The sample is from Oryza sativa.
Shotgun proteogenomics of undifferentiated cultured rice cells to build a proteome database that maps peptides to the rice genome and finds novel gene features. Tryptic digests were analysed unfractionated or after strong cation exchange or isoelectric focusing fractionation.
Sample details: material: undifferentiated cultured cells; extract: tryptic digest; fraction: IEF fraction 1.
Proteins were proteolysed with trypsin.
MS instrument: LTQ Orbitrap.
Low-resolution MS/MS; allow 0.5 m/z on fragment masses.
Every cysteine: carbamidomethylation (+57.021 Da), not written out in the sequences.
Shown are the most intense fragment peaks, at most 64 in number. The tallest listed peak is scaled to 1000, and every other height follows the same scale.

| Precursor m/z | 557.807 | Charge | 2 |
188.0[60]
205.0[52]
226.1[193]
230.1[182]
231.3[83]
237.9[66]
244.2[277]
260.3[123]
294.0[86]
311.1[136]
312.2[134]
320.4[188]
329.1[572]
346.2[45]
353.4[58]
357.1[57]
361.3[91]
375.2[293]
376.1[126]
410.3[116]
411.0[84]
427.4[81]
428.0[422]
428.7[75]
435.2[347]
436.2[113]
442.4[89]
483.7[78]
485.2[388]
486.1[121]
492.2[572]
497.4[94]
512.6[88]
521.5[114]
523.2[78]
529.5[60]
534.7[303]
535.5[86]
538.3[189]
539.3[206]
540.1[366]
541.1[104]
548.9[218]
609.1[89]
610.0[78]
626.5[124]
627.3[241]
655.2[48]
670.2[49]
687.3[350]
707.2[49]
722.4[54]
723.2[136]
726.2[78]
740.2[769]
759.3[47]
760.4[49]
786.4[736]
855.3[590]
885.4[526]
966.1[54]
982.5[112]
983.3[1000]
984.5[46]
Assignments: 983.3 -> b9; 740.2 -> b7; 786.4 -> y7; 855.3 -> b8; 329.1 -> b3; 885.4 -> y8; 428.0 -> b4; 687.3 -> y6; 375.2 -> y3; 627.3 -> b6; 548.9 -> prec-H2O 2+; 539.3 -> b5-NH3; 230.1 -> b2; 723.2 -> b7-NH3; 311.1 -> b3-H2O; 260.3 -> y2; 410.3 -> b4-H2O; 982.5 -> y9-H2O; 609.1 -> b6-H2O; 411.0 -> b4-NH3; 357.1 -> y3-H2O; 722.4 -> b7-H2O; 670.2 -> y6-NH3; 984.5 -> b9 13C
Proposed peptide: NDVVQALDKI
Match confidence: very strong, 99%
Modified residues: none | Chemical formula: C48H83N13O17 | Calculated monoisotopic mass: 1113.6030 Da | Explained intensity: 57% | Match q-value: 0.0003 | Residues the ladder does not order: N1-D2, Q5-A6